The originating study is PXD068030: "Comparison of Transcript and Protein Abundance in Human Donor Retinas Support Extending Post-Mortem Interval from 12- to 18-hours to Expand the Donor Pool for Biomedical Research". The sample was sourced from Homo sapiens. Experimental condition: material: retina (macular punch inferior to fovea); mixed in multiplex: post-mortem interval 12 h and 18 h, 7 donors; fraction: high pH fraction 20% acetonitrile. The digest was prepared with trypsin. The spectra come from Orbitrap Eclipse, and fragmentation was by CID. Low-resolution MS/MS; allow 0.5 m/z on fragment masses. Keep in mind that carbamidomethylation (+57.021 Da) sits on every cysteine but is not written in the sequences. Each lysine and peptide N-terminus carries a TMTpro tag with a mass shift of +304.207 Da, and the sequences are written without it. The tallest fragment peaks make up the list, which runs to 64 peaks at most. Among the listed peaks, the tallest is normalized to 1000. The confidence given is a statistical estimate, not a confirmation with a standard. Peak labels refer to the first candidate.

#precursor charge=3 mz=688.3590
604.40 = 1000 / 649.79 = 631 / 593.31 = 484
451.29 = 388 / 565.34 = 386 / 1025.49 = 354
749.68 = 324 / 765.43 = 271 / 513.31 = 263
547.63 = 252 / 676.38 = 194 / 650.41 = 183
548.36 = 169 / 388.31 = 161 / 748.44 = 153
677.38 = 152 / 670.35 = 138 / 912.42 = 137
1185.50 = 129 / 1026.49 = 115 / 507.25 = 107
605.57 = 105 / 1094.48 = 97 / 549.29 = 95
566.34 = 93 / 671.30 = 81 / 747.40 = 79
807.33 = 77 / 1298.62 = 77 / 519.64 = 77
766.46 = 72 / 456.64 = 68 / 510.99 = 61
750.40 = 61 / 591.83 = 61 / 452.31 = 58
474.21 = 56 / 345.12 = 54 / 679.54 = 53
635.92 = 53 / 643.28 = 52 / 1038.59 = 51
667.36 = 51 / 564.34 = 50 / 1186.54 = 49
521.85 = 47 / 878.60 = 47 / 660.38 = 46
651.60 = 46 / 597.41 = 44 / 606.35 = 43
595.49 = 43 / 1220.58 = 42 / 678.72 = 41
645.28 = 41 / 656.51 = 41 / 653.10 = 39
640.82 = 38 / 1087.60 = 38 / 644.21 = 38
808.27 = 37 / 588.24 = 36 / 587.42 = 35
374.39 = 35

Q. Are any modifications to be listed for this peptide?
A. No reportable modification.

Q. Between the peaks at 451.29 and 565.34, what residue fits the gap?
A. The residue mass of asparagine (N) is 114.04, which matches the gap of 114.05.

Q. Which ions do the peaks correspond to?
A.
451.29  y1
452.31  y1 M+1
513.31  b6++
548.36  y2-NH3
565.34  y2
566.34  y2 M+1
593.31  b7++
640.82  b8-H2O++
649.79  b8++
676.38  y3-H2O or b9-H2O++
747.40  y4-H2O
748.44  y4-NH3
749.68  b10++
765.43  y4
766.46  y4 M+1
878.60  y5
912.42  b5
1025.49  b6
1026.49  b6 M+1
1038.59  y6
1185.50  b7
1186.54  b7 M+1
1298.62  b8

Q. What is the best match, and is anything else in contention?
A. DEAEYICIAENK 99%

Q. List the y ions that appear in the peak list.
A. y1, y2, y4, y5 and y6.